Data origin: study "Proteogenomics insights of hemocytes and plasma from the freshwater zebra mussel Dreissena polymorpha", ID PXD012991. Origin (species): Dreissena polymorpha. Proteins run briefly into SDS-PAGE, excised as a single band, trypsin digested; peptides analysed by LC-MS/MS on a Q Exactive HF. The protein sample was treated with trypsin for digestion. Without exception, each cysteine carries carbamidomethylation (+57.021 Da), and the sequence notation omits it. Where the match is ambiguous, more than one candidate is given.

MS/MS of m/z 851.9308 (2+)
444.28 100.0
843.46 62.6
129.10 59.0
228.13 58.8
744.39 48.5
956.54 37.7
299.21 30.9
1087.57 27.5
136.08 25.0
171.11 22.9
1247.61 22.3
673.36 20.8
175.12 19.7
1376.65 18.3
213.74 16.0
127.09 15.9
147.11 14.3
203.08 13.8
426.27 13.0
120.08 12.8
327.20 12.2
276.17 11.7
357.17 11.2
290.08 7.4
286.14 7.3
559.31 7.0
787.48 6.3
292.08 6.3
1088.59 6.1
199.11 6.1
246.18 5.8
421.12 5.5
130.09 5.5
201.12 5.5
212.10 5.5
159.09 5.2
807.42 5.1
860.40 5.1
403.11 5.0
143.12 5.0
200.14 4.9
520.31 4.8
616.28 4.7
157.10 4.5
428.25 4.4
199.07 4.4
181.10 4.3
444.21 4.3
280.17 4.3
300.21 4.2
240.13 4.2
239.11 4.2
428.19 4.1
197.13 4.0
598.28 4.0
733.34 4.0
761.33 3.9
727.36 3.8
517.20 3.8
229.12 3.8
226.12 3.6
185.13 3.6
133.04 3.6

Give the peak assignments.
y1-H2O (129.10) | y1-NH3 (130.09) | C(cam) immonium (133.04) | a2 (143.12) | y1 (147.11) | internal-GV (157.10) | b2 (171.11) | internal-PT-H2O (181.10) | internal-PT (199.11) | a3 (200.14) | internal-TV (201.12) | b3 (228.13) | internal-VE (229.12) | y2 (246.18) | internal-GVE (286.14) | internal-EC (290.08) | internal-CM (292.08) | a4 (299.21) | b4 (327.20) | internal-AGVE (357.17) | internal-ECM-H2O (403.11) | internal-ECM (421.12) | y4-H2O (426.27) | y4 (444.28) | y5 (559.31) | y6 (673.36) | y7-NH3 (727.36) | y7 (744.39) | y8 (843.46) | b8 (860.40) | y9 (956.54) | y10 (1087.57) | y11 (1247.61) | y12 (1376.65)

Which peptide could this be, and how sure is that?
1) VAGVECMIVANDPTVK 99%

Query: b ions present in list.
b2, b3, b4 and b8.